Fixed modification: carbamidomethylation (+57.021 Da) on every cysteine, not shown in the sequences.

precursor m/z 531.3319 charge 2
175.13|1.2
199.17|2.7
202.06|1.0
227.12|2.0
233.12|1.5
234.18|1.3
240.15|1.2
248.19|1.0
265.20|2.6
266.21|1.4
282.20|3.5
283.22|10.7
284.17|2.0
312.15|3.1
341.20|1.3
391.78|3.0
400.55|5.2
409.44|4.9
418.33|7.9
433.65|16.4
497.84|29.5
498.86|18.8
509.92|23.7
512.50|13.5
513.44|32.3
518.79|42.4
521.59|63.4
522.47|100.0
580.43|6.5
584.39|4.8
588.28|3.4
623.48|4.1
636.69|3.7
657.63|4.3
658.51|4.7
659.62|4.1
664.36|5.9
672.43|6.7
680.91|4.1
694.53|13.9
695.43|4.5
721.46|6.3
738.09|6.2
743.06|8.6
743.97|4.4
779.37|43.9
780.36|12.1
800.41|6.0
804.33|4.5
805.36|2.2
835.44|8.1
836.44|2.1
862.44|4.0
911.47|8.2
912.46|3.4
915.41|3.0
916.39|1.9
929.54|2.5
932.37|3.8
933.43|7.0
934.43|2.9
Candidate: ILNHSVDK(+4.03)K(+4.03) 0.75 / IINHSVDK(+4.03)K(+4.03) 0.20
These differ only by I and L, which have the same mass.
Identified fragments for the first candidate: y2 at 283.22; y5 at 584.39; y6 at 721.46; y7 at 835.44; y7++ at 418.33; b2 at 227.12; b3 at 341.20; b6 at 664.36; b7 at 779.37; b8 at 911.47; y2-H2O at 265.20; a2 at 199.17; precursor-H2O++ at 522.47; b7 isotope at 780.36; y7 isotope at 836.44; b8 isotope at 912.46

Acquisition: The sample analysed here came from Homo sapiens. Recorded for this sample: strain: 293T; material: cell lysate; extract: streptavidin affinity purification. Cleavage enzyme: trypsin. For these measurements the instrument was LTQ Orbitrap Velos. Fragment masses are of low resolution, good to about 0.5 m/z.